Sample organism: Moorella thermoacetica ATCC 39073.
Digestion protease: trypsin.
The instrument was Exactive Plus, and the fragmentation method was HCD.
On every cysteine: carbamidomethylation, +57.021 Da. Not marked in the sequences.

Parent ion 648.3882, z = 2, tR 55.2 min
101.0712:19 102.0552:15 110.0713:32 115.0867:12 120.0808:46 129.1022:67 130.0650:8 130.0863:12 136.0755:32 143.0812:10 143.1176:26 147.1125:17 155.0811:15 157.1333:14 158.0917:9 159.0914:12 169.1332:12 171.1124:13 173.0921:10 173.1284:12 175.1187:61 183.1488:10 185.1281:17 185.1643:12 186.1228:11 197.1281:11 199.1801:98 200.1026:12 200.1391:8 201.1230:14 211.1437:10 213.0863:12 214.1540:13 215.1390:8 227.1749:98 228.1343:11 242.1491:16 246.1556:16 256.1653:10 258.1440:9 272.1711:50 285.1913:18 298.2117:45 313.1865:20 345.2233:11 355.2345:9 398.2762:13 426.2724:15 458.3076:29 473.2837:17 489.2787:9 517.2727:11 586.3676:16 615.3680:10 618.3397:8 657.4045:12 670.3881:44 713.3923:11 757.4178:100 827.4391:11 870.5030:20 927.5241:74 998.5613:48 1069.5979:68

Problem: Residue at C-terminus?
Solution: Arginine (R).

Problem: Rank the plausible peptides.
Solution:
#1 LLAAGISPDLVAR 0.99

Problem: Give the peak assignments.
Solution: int AA-28 at 115.0867; int AA at 143.0812; int GI-28 at 143.1176; int LA-28 at 157.1333; y1-17 at 158.0917; int GI at 171.1124; int IS-28 at 173.1284; y1 at 175.1187; int LA at 185.1281; a2 at 199.1801; int AAG at 200.1026; int IS at 201.1230; int PD at 213.0863; b2 at 227.1749; int AGI at 242.1491; y2 at 246.1556; int LAA at 256.1653; int GIS at 258.1440; b3 at 298.2117; int LAAG at 313.1865; y3 at 345.2233; a5 at 398.2762; b5 at 426.2724; y4 at 458.3076; y6 at 670.3881; y7 at 757.4178; y8 at 870.5030; y9 at 927.5241; y10 at 998.5613; y11 at 1069.5979

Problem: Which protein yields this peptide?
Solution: AIR synthase related protein-like protein (Moth_0697, Q2RKM3), residues 180 to 192 (shared; other genes: 1).

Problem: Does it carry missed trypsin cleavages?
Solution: No missed cleavages.

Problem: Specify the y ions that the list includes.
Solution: y1, y2, y3, y4, y6, y7, y8, y9, y10 and y11.

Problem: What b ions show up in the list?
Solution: b2, b3 and b5.